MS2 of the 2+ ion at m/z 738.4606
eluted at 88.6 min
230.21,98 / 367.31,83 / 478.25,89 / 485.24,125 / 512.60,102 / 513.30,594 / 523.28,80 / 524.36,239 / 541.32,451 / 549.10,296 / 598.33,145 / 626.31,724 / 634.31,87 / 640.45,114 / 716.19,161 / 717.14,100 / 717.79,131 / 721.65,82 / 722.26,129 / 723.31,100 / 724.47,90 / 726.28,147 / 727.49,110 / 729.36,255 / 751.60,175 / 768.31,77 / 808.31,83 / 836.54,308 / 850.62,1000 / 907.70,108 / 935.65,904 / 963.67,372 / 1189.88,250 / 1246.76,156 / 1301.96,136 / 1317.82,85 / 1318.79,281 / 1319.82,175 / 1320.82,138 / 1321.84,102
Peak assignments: 541.32 y4, 640.45 y5 +V, 850.62 y7 +PL, 963.67 y8 +L, 1189.88 y10 +PE, 513.30 b3 +(+229.16)-GPE, 626.31 b4 +L, 836.54 b6 +PL, 935.65 b7 +V, 1301.96 b10 +PVK(+42.01), 523.28 y4-H2O, 524.36 y4-NH3, 485.24 a3, 598.33 a4, 729.36 precursor-H2O++
Sequence: (+229.16)-GPELPLVPVK(+42.01)R (99%)
Chemical formula: C66[13C]4H119N16[15N]O17
Intensity explained: 64%
Bond coverage: 6 of 10
Protein match: U5 small nuclear ribonucleoprotein 40 kDa protein (SNRNP40, Q96DI7)
Residues: 9-19
Organism: Homo sapiens

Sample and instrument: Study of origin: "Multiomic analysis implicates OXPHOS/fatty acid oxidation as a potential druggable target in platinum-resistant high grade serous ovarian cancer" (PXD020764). Sample species: Homo sapiens. Conditions of this sample: material: cells; health: high grade serous ovarian cancer; extract: acetyl-lysine peptide enrichment (acetylome); multiplexed conditions: cell line pairs (platinum-sensitive and resistant), carboplatin 8 h, 24 h or vehicle, plus bridge channel. The proteins were cleaved with trypsin. Data were collected with CID fragmentation on Orbitrap Fusion. The fragment scans are low resolution (about ±0.5 m/z).